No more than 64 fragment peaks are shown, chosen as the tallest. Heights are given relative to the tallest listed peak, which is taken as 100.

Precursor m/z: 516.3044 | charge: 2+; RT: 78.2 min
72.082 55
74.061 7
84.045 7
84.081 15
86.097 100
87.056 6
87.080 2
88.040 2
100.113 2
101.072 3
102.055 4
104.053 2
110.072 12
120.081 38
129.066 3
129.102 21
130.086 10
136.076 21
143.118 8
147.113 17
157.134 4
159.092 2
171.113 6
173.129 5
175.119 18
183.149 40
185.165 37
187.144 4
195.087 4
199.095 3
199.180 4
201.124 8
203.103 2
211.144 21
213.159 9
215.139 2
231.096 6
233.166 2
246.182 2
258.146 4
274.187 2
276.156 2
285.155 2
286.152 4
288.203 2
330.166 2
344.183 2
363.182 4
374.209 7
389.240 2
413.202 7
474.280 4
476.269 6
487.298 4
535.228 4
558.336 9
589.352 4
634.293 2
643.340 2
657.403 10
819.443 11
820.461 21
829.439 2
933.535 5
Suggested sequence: VLTEISLEK
Conf.: 0.99
Other candidates: none found
Mods: none | Monoisotopic mass: 1030.5910 Da | Precursor mass error: +3.1 ppm | Intensity explained: 54% | Bond coverage: 6 of 8 | Precursor neutral mass: 1030.594 Da | Order not shown by the fragments: V1-L2, T3-E4
Ion assignments: {"V immonium": 72.082, "T immonium": 74.061, "E-H2O immonium": 84.045, "K-NH3 immonium": 84.081, "L/I immonium": 86.097, "E immonium": 102.055, "y1-H2O+": 129.102, "y1-NH3+": 130.086, "y1+": 147.113, "IS-CO internal": 173.129, "a2+": 185.165, "LT-CO internal": 187.144, "IS internal": 201.124, "TE-CO internal": 203.103, "b2+": 213.159, "LT internal": 215.139, "TE internal": 231.096, "y2-H2O+": 258.146, "y2+": 276.156, "EIS internal": 330.166, "LTE internal": 344.183, "y3+": 389.240, "y4+": 476.269, "y5+": 589.352, "y7+": 819.443}

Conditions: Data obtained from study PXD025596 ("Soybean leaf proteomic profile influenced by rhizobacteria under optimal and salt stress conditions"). The sample analysed here came from Glycine max. Conditions of this sample: material: leaf; setting: growth chamber, vermiculite; time: 28 days after planting. The proteins were cleaved with trypsin. Spectra were acquired on Q Exactive HF.